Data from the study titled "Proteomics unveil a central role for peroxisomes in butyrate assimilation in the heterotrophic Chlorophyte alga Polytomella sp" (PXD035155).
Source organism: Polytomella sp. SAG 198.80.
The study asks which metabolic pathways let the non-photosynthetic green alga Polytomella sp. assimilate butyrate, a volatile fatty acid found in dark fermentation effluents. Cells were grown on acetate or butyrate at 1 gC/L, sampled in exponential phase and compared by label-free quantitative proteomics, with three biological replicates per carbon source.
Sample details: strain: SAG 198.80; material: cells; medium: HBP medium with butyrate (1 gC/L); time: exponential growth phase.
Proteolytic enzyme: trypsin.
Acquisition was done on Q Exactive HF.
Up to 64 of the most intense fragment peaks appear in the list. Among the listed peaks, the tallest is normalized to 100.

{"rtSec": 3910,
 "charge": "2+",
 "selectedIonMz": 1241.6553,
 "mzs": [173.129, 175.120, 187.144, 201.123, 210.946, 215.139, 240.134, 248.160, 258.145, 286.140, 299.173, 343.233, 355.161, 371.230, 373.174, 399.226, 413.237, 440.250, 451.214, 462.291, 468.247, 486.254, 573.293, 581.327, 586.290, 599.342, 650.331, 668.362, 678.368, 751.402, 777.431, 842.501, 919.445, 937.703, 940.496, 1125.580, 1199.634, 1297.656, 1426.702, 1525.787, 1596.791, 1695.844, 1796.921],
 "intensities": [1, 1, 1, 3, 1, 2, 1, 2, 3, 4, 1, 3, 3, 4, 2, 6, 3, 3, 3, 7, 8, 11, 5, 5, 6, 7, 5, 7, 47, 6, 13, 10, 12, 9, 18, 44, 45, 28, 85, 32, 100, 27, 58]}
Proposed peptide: SLGLDLSTVAVETANAYVSETLTK, probability 99%
Molecular formula: C108H180N26O40
Precursor mass error: +4.4 ppm
Backbone bonds with an ion: 16 of 23
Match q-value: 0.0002
Source protein: Thiopurine S-methyltransferase (PPAR00522_LOCUS8083, A0A6U0VE35)
Stretches of unproven order: S1-L2, T8-V9, T13-A14, N15-A16, S19-E20, T21-L22, T23-K24
Annotation:
173.129 → a2
187.144 → TL-CO internal
201.123 → b2
215.139 → TL internal
240.134 → b3-H2O
248.160 → y2
258.145 → b3
286.140 → GLD internal
343.233 → y3-H2O
371.230 → b4
399.226 → LGLD internal
462.291 → y4
468.247 → b5-H2O
486.254 → b5
581.327 → b6-H2O
599.342 → b6
668.362 → b7-H2O
678.368 → y6
777.431 → y7
940.496 → y8
1125.580 → y10
1297.656 → y12
1426.702 → y13
1525.787 → y14
1596.791 → y15
1796.921 → y17